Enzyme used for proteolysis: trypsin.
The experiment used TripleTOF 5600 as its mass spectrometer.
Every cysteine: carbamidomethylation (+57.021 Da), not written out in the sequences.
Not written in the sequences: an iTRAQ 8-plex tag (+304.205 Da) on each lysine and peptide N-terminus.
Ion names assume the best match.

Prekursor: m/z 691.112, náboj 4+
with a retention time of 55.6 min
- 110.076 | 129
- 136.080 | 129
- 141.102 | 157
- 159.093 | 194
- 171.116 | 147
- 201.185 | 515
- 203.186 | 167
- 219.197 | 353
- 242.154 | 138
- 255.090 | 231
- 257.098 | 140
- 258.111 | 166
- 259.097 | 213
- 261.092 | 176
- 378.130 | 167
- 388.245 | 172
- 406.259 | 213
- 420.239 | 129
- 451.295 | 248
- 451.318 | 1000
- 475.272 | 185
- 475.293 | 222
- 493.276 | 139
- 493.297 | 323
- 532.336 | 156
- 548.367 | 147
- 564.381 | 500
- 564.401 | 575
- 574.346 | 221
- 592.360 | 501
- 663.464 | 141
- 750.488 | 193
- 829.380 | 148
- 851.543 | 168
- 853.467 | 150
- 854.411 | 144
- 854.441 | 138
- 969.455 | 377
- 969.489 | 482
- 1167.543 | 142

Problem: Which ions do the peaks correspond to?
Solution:
int(ME): 261.092
int(FDD): 378.130
b1: 406.259
y1: 451.318
b2-H2O: 475.272
b2: 493.297
y2: 564.401
b3-H2O: 574.346
b3: 592.360
y3: 663.464
y5: 851.543
b5: 854.441
b6: 969.489

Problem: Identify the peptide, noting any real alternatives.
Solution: TSVFDDPTMEIQELTSVIK
Posterior probability: 99%

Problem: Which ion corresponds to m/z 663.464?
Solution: m/z 663.464 corresponds to y3, i.e. the last 3 residues (VIK), charge 1+.

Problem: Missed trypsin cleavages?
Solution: No.

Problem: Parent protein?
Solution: t-SNARE coiled-coil homology domain-containing protein (Ahy_A08g040790, A0A445C0I7), residues 86 to 104; number of other genes with the same peptide: 1.